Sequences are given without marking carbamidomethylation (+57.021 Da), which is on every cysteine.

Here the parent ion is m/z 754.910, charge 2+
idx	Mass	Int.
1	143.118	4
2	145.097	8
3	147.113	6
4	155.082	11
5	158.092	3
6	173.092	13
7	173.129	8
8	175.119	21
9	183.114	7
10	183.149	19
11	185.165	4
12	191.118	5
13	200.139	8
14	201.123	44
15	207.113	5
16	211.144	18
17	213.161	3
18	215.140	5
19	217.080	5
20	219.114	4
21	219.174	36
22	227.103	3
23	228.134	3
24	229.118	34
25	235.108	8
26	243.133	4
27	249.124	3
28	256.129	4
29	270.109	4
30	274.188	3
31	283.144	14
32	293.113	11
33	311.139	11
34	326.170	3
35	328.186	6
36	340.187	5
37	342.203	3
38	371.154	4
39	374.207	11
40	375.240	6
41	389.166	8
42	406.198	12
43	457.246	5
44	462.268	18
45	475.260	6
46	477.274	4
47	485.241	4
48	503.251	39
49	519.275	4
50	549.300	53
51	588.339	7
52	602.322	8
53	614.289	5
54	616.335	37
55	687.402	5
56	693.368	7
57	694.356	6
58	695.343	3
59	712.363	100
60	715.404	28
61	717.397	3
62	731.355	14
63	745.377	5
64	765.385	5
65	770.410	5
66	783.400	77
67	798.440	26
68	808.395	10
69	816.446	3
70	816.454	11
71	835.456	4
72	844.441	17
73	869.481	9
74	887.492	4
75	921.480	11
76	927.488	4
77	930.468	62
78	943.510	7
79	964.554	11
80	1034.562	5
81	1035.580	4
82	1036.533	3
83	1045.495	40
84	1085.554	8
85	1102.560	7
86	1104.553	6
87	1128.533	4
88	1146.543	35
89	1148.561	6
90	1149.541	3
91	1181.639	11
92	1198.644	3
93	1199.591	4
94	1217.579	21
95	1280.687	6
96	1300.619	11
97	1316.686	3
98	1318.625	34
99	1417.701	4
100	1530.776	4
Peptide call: DIVFLLDGSINFR (0.99)
PTMs: none
Formula: C70H109N17O20
Intensity explained: 17%
Bond coverage: 7 of 12
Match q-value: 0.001
Source protein: Collagen alpha-3(VI) chain (COL6A3, P12111)
Order not fixed by the main ion series: D1-I2, G8-F12
Identified fragments: 158.092 (y1-17), 175.119 (y1), 201.123 (a2), 229.118 (b2), 328.186 (b3), 457.246 (b4-18), 475.260 (b4), 588.339 (b5), 693.368 (y6), 798.440 (b7-18), 808.395 (y7), 816.454 (b7), 921.480 (y8), 1034.562 (y9), 1181.639 (y10), 1316.686 (b12-18)

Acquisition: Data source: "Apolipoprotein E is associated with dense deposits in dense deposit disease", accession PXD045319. The specimen is from Homo sapiens. Protease: trypsin.